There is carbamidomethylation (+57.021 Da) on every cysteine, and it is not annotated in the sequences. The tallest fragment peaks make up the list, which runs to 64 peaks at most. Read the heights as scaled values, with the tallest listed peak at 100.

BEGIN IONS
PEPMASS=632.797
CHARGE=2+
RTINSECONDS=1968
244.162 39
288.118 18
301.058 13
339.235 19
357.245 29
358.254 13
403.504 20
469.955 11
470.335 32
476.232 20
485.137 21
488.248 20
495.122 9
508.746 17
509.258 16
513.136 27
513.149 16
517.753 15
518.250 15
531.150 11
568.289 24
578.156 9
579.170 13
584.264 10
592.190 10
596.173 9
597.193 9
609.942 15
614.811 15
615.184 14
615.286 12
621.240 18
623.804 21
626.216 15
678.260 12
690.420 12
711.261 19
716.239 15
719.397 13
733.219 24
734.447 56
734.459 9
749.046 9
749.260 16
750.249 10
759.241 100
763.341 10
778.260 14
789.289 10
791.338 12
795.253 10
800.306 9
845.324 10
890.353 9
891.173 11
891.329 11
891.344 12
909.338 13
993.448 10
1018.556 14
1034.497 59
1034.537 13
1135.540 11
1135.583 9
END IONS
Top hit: ETGY[+79.9663]TYILPK
Conf.: 0.99
Calculated monoisotopic mass: 1263.5788 Da; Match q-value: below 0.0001; Protein match: Pre-mRNA-processing-splicing factor 8 (PRPF8, Q6P2Q9); Protein positions: 2099-2108; Organism: Homo sapiens; Neutral mass: 1263.579 Da
Fragment annotation: 244.162 y2, 288.118 b3, 357.245 y3, 470.335 y4, 508.746 y8-H2O++, 513.136 b4-H2O, 517.753 y8++, 518.250 y8++ M+1, 531.150 b4, 734.447 y6, 795.253 b6, 1034.497 y8, 1135.540 y9

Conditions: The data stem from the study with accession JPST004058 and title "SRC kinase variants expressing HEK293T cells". Organism of origin: Homo sapiens. Sample details: strain: HEK293T; material: cell lysate; extract: TiO2 phosphopeptide enrichment. Peptides were generated by digestion with trypsin.